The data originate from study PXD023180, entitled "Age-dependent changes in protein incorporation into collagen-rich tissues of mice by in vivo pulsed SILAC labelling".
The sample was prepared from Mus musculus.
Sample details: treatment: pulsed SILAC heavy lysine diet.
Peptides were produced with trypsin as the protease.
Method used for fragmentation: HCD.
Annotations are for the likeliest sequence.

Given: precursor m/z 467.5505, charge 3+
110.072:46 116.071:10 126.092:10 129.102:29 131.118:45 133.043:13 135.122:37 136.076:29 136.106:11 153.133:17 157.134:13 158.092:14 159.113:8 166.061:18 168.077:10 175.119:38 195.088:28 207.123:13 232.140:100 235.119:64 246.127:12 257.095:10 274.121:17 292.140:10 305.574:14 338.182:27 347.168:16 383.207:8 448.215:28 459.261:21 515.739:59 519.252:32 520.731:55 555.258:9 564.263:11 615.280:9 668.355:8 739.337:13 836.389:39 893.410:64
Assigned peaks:
110.072 H immonium
133.043 C(cam) immonium
136.076 Y immonium
158.092 y1-NH3
175.119 y1
195.088 internal HG
207.123 internal PH-CO
232.140 y2
235.119 internal PH
246.127 a2
274.121 b2
292.140 internal PHG
347.168 y3
448.215 y4
515.739 y10^2
519.252 y5
555.258 y11-H2O^2
564.263 y11^2
739.337 y7
836.389 y8
893.410 y9
Rank 1: IC(+57.02)PHGPGYATDGR - secure, 99%
Mods: carbamidomethylation on C2 | Formula: C59H89N19O19S | Monoisotopic mass: 1399.6303 Da | Explained intensity: 65% | Cleavages seen: 10 of 12 | Source protein: Fibrillin-2 (Fbn2, Q61555) | Protein positions: 2429-2441 | Organism: Mus musculus